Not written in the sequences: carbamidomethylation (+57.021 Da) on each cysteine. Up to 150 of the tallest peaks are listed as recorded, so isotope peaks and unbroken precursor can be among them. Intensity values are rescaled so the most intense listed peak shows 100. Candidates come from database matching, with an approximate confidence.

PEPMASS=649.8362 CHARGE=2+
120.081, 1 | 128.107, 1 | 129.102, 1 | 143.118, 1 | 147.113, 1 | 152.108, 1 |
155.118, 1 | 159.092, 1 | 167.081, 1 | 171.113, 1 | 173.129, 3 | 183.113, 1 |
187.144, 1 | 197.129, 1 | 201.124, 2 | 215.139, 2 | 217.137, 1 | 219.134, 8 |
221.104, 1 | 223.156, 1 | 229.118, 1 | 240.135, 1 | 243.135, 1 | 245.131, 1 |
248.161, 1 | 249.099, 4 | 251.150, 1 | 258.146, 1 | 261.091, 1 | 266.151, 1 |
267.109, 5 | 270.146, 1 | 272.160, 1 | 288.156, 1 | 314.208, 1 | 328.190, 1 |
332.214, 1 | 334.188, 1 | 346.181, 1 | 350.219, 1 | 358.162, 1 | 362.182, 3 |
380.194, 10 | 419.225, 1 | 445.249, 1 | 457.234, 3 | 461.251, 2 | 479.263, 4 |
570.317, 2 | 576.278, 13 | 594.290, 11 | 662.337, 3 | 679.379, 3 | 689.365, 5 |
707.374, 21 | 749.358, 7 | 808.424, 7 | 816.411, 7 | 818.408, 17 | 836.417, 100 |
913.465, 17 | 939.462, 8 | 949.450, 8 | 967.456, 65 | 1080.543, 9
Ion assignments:
y2: 219.134
b2: 267.109
b3: 380.194
b4: 479.263
b5: 594.290
b6: 707.374
b7: 836.417
b8: 967.456
b9: 1080.543
y2-H2O: 201.124
y3-H2O: 314.208
y4-H2O: 445.249
b2-H2O: 249.099
b3-H2O: 362.182
b4-H2O: 461.251
b5-H2O: 576.278
b6-H2O: 689.365
b7-H2O: 818.408
b8-H2O: 949.450
a6: 679.379
a7: 808.424
a8: 939.462
int LT-CO: 187.144
int LT-H2O: 197.129
int LT: 215.139
int ML-CO: 217.137
int HI-CO: 223.156
int DL: 229.118
int LE: 243.135
int ML: 245.131
int HI: 251.150
int EM: 261.091
int IVD: 328.190
int MLT: 346.181
int HIV: 350.219
int DLE: 358.162
Call: EHIVDLEMLTV - 0.99
Modified residues: none
Elemental formula: C57H95N13O19S
Precursor mass error: -0.7 ppm
Bonds covered: 8 of 10
Species: Homo sapiens
Measured neutral mass: 1297.658 Da
Specificity: one end was not made by the enzyme
Stretches of unproven order: E1-H2, T10-V11

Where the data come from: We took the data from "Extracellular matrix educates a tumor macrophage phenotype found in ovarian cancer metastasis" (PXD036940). Sample from Homo sapiens. Conditions of this sample: clinical group: ovarian cancer metastasis; extract: ECM enrichment, urea solubilization, trypsin digest. The enzyme used for digestion was trypsin. Spectra from Q Exactive.